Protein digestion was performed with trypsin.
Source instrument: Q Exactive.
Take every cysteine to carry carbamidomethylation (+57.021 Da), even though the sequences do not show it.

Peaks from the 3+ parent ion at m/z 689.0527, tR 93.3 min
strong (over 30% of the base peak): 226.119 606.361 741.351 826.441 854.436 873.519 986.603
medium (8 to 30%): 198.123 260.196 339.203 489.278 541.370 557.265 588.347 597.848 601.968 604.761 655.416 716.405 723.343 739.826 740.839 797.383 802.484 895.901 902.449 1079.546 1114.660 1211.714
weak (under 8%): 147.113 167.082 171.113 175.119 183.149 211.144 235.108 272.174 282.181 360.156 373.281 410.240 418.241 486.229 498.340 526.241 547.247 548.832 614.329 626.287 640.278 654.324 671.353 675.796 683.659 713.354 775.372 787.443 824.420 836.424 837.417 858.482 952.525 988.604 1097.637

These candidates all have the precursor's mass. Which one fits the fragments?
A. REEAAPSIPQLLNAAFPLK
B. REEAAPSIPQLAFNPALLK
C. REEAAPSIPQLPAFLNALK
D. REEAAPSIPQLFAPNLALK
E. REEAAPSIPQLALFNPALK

Candidate B, REEAAPSIPQLAFNPALLK. Matched b and y ions by option: 13 for A, 17 for B, 13 for C, 14 for D and 14 for E.

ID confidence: 0.99
Assigned peaks:
  147.11 y1
  183.15 internal IP-28
  198.12 internal PQ-28
  211.14 internal IP
  226.12 internal PQ
  235.11 b4-17^2
  260.20 y2
  282.18 internal PAL
  339.20 internal IPQ
  373.28 y3
  410.24 internal PQLA
  486.23 b4
  541.37 y5
  557.27 b5
  597.85 y11-17^2
  606.36 y11^2
  654.32 b6
  655.42 y6
  671.35 internal PQLAFN
  713.35 a7
  723.34 b7-18
  741.35 b7
  802.48 y7
  826.44 a8
  836.42 b8-18
  837.42 b8-17
  854.44 b8
  873.52 y8
  986.60 y9
  1079.55 b10
  1097.64 y10-17
  1114.66 y10
  1211.71 y11